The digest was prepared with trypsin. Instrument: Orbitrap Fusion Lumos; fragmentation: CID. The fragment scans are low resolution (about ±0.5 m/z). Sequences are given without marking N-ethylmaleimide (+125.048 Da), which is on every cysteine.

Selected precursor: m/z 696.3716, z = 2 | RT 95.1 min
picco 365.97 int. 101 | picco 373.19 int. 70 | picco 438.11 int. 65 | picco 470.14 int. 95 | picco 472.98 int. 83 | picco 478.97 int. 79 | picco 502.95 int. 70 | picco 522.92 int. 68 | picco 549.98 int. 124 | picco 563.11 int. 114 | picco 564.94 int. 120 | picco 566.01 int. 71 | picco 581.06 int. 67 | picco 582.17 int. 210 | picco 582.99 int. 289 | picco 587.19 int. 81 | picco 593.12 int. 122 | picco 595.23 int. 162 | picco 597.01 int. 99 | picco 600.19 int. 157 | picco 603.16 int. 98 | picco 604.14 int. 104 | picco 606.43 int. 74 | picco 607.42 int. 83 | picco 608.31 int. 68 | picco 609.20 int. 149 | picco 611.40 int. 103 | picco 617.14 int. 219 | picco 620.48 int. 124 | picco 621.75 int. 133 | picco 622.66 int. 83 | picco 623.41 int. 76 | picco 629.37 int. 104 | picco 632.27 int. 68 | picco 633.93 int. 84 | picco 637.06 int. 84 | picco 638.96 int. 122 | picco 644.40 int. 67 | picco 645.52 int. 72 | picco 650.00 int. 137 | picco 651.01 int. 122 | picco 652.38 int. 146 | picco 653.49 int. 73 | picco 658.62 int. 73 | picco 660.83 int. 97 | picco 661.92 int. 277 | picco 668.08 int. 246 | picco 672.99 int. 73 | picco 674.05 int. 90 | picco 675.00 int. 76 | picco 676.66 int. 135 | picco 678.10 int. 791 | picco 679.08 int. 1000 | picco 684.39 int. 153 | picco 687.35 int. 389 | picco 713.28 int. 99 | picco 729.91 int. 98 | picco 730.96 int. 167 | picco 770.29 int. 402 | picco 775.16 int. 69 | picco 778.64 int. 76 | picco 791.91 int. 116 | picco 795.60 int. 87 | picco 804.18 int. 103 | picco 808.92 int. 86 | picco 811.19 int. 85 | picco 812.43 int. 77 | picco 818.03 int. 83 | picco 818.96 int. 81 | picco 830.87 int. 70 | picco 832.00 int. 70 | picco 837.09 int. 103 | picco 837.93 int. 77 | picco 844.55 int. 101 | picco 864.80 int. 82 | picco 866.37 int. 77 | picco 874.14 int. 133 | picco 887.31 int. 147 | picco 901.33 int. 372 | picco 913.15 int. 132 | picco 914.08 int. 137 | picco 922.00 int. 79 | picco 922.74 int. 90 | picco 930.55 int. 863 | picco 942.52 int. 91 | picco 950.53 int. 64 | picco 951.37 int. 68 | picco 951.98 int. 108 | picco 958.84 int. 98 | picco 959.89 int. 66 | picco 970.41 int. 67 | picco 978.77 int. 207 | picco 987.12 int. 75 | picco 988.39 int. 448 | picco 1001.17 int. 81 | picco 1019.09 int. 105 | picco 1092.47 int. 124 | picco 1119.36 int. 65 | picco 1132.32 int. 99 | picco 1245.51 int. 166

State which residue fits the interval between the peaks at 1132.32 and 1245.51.
The distance between the peaks is 113.19, which fits the residue mass of leucine or isoleucine (L/I), 113.08.

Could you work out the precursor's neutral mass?
With 1.00728 as the proton mass, (m/z − 1.00728) × 2 = 1390.729 Da.

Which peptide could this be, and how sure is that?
{"SANMSMGINLLLK": "99%"}

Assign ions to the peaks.
y3 at 373.19 | b5-H2O at 472.98 | y5 at 600.19 | b6-H2O at 604.14 | y11^2 at 617.14 | b7 at 679.08 | precursor-H2O^2 at 687.35 | y6 at 713.28 | y7 at 770.29 | b8-NH3 at 775.16 | y8 at 901.33 | y9-H2O at 970.41 | y9 at 988.39 | y10 at 1119.36 | b11 at 1132.32 | b12 at 1245.51

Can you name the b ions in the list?
b7, b11 and b12.

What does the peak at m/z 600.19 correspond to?
m/z 600.19 represents y5, namely the last 5 residues (NLLLK), charge 1+.

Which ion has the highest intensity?
m/z 679.08 is identified as b7, representing the first 7 residues (SANMSMG), charge 1+.